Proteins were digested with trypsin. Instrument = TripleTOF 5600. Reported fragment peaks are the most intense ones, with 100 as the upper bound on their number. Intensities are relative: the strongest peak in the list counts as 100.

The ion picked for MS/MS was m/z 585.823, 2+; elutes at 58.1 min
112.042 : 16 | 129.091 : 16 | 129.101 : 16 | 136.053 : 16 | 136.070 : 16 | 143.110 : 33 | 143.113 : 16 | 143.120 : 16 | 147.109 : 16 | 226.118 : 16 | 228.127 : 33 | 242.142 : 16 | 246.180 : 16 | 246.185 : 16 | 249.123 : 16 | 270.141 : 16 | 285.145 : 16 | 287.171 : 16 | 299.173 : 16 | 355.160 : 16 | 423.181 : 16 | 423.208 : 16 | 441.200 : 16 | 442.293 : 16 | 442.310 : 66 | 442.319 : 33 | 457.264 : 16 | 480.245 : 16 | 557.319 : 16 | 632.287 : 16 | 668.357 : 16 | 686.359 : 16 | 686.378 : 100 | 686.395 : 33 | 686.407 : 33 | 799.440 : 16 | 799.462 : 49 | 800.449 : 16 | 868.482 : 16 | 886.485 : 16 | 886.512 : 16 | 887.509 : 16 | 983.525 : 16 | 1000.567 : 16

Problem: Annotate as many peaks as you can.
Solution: 129.101 y1-H2O, 143.120 a2, 246.180 y2, 355.160 b4-NH3, 441.200 EDPV internal, 442.310 y4, 557.319 y5, 668.357 y6-H2O, 686.378 y6, 799.462 y7, 868.482 y8-H2O, 886.485 y8

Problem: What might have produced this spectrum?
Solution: GLNSIEDPVVK (0.99)